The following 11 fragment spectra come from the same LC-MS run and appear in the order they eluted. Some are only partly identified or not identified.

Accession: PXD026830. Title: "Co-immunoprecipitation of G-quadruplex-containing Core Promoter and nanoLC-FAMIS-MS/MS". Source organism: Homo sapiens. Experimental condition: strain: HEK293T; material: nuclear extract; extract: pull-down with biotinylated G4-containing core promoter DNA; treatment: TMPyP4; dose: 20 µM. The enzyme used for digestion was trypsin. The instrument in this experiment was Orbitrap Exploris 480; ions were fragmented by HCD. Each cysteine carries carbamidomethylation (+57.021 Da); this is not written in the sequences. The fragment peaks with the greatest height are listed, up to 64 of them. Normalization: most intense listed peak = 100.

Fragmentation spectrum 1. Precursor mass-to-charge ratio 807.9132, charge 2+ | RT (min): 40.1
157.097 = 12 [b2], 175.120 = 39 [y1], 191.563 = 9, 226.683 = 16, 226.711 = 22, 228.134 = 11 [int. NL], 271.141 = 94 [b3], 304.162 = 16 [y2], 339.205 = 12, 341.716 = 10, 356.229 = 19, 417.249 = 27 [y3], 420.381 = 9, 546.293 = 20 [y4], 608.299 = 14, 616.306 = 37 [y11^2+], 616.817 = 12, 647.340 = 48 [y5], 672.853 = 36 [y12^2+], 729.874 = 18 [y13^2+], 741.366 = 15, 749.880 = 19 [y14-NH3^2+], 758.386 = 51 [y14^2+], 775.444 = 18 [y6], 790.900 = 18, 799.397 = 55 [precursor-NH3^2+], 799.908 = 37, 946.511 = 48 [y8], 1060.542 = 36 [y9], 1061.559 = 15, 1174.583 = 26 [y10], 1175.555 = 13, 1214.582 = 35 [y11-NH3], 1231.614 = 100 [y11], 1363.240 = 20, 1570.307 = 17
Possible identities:
- VGNLGNNGNKTELER (99%)

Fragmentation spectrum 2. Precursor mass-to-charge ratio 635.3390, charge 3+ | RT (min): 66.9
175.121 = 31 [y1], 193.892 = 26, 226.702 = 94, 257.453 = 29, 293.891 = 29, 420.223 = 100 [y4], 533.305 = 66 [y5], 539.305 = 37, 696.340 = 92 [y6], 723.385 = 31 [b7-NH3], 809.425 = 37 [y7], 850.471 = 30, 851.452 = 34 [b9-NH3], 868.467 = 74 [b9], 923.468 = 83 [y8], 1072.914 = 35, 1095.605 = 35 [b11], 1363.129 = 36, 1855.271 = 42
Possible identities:
- QISRPSAAGINLM[+31.9898]IGSTR (40%)

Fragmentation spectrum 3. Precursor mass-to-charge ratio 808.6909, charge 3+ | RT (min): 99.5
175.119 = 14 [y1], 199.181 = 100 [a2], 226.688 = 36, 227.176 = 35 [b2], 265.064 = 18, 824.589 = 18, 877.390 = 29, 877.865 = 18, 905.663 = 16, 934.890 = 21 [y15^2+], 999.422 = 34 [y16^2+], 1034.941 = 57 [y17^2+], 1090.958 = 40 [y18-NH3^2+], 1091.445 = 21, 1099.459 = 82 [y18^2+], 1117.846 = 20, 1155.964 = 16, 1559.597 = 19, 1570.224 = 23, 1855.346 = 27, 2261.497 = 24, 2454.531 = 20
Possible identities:
- LIEAEDNMNCQMSNITVTYR with a sodium ion in place of a proton (+21.982 Da); the site is not settled (30%)

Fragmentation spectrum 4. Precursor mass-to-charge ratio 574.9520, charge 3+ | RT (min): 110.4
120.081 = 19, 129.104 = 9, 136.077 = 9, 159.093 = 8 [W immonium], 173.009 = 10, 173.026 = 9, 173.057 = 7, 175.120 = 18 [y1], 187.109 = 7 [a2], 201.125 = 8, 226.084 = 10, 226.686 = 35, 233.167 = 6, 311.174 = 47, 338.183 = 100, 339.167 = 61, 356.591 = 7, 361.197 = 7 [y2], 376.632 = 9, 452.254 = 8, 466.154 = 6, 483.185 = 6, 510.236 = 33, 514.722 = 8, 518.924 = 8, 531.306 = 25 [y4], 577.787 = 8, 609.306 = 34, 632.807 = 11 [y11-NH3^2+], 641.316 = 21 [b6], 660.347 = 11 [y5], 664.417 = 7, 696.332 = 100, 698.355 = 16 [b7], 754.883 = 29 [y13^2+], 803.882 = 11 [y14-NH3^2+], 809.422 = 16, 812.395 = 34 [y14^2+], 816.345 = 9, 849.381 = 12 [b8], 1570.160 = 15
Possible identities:
- VDNIQAGELTEGIWR with a sodium ion in place of a proton (+21.982 Da) (unlocalised) (90%)

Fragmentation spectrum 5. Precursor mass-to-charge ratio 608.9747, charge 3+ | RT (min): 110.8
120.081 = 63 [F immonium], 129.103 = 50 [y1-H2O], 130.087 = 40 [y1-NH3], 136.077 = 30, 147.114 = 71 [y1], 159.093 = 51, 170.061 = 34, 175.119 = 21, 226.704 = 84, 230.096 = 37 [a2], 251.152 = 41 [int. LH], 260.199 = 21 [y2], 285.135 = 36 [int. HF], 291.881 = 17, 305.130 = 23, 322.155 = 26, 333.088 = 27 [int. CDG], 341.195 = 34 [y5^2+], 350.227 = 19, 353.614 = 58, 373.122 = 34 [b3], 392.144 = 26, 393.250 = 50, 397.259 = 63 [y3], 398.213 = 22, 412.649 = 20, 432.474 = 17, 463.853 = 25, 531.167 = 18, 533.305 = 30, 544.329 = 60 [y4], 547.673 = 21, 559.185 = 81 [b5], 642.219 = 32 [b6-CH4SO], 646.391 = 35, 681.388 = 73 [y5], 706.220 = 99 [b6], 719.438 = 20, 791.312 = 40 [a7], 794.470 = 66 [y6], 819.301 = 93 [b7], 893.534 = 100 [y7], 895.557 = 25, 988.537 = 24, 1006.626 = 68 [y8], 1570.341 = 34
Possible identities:
- PCDGEM[+15.9949]IIVLHFHLK (99%)

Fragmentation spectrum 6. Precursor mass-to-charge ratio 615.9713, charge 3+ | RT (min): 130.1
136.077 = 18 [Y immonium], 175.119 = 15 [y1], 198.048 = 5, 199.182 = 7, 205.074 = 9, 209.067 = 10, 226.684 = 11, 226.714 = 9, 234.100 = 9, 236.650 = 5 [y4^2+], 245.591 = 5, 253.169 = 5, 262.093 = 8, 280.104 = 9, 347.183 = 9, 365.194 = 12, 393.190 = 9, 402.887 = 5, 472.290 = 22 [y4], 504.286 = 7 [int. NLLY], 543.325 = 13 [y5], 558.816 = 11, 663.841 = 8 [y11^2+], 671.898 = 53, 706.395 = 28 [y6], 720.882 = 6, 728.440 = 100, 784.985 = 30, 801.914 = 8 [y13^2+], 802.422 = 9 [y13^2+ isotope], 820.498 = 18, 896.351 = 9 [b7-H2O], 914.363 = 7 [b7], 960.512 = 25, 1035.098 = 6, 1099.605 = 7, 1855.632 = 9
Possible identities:
- ENYLEENLLYAPSLR and a sodium ion in place of a proton (+21.982 Da), position not fixed by the fragments (90%)

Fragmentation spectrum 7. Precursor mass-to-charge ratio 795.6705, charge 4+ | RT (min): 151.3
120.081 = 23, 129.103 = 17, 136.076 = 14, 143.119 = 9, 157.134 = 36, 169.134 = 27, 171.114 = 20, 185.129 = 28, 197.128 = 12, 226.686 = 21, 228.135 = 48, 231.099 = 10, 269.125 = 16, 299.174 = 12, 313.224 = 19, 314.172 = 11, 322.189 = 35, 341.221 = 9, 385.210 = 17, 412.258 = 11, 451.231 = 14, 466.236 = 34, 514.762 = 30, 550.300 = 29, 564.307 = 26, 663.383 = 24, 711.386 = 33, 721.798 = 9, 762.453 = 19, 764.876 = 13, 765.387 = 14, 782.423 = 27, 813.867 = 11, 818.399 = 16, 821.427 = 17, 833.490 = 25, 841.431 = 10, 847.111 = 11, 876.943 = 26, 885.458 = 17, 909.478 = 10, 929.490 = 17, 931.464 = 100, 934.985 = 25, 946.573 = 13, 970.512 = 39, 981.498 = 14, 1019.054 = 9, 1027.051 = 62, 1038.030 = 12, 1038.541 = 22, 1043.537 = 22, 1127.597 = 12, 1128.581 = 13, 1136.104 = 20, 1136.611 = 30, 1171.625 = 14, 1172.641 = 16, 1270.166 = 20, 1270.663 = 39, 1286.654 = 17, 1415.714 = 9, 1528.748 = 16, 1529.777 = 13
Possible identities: no confident match

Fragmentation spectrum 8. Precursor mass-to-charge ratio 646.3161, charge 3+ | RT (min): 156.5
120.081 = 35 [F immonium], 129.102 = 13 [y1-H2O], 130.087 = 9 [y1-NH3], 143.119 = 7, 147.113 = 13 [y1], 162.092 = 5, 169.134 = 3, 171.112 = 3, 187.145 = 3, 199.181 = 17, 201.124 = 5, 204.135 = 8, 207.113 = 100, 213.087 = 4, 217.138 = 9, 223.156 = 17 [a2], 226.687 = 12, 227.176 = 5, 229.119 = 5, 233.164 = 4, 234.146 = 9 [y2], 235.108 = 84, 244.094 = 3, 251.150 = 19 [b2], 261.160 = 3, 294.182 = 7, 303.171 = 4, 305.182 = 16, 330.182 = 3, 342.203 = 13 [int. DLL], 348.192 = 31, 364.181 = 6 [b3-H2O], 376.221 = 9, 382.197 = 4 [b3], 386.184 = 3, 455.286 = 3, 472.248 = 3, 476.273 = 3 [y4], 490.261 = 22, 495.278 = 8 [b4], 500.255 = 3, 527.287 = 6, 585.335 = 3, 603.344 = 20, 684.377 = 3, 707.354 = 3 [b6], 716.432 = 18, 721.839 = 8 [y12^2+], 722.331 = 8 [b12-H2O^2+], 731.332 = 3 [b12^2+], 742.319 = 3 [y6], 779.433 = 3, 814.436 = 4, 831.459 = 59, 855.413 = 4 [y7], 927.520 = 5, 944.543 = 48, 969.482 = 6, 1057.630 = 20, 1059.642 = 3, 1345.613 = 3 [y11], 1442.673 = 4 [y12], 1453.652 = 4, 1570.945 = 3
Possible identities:
- HLMLPDFDLLEDIESK + a sodium ion in place of a proton (+21.982 Da) (site open) (90%)

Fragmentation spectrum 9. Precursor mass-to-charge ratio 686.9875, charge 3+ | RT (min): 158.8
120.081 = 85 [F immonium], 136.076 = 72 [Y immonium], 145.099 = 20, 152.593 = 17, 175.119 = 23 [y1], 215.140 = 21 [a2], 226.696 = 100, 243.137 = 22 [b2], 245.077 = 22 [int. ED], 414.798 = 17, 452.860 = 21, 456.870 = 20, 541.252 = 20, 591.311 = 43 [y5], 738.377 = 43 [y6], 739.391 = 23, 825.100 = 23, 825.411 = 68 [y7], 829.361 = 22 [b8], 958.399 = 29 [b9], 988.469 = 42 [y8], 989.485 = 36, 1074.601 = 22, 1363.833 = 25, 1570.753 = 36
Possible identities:
- LEGEDGLDEIYSFSESLR (90%)

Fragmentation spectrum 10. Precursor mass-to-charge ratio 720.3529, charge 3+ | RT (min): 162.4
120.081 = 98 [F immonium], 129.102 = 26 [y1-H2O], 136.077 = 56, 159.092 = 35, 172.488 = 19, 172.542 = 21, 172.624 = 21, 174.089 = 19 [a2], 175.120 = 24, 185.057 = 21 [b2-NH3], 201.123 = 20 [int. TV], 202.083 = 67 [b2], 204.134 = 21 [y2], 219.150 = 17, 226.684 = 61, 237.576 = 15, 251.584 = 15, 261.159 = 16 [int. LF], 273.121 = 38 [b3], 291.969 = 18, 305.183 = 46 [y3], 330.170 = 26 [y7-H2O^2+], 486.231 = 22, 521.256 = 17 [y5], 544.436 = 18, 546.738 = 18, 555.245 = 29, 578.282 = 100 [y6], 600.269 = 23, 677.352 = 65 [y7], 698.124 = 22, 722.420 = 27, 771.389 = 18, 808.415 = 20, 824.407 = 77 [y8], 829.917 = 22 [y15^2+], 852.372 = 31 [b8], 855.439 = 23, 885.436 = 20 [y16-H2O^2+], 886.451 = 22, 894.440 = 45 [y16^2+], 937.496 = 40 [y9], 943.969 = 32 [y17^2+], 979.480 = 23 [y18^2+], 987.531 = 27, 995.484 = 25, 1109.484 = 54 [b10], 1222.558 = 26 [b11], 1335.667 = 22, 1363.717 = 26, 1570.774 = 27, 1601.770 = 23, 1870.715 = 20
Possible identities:
- NSAVETVEQELLFVGSETGK with a sodium ion in place of a proton (+21.982 Da); the site is not settled (90%)

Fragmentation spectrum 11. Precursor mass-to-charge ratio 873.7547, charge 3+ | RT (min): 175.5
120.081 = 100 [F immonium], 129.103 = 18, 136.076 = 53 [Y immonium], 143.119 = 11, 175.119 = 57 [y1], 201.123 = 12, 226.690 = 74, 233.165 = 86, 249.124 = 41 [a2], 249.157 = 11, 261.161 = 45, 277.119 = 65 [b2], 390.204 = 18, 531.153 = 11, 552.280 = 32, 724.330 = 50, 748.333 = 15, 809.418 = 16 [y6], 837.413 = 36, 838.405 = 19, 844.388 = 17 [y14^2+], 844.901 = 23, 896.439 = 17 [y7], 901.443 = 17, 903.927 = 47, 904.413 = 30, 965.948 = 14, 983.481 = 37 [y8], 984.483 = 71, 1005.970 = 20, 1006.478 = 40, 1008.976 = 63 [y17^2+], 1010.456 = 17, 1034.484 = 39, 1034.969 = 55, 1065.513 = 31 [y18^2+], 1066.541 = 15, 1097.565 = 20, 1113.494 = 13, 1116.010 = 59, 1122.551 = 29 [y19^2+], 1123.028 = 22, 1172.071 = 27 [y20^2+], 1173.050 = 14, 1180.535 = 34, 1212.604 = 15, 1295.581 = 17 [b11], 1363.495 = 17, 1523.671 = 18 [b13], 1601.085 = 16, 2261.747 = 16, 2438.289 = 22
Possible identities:
- FEVNISELPDEIDISSYIEQTR + a sodium ion in place of a proton (+21.982 Da) (site open) (90%)